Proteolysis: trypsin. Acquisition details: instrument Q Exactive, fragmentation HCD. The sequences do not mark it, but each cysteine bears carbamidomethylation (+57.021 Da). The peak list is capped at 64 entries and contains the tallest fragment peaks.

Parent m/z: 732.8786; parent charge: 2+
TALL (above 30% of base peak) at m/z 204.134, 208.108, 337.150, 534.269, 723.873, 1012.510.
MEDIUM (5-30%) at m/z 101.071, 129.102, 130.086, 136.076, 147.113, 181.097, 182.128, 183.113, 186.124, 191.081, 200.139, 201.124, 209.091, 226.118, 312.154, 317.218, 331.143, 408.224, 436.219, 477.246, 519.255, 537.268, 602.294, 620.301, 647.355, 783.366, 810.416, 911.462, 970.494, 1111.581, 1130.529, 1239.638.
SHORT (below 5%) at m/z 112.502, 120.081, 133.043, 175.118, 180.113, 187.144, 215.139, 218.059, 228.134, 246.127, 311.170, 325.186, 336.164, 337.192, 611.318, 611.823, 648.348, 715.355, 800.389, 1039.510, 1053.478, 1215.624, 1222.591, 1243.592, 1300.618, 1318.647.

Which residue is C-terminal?
Lysine, symbol K.

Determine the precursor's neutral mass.
Take the m/z, subtract 1.00728, multiply what remains by 2, and you get 1463.743 Da.

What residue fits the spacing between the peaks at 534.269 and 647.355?
Taking the difference yields 113.086, in agreement with leucine or isoleucine (L/I), residue mass 113.084.

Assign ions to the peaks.
147.113 → y1
204.134 → y2
317.218 → y3
477.246 → y4
534.269 → y5
647.355 → y6
810.416 → y7
911.462 → y8
1012.510 → y9
1111.581 → y10
1239.638 → y11
226.118 → b2
1318.647 → b12
129.102 → y1-18
130.086 → y1-17
186.124 → y2-18
611.318 → y11-18^2+
208.108 → b2-18
209.091 → b2-17
336.164 → b3-18
337.150 → b3-17
436.219 → b4-17
537.268 → b5-17
800.389 → b7-18
970.494 → b9-18
1130.529 → b10-18
101.071 → a1
723.873 → prec-18^2+
183.113 → int(VT-18)
200.139 → int(QV-28)
201.124 → int(VT)
218.059 → int(GC)
228.134 → int(QV)
325.186 → int(PQV)
331.143 → int(IGC)
133.043 → imm(C(cam))
136.076 → imm(Y)
611.823 → y11-18^2+ isotope

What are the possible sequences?
QPQVTTYIGCIGK [near certain]

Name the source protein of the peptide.
Adenosine kinase (TRIADDRAFT_50549, B3S1W1, Trichoplax adhaerens), residues 81 to 93.

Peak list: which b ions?
b2 and b12.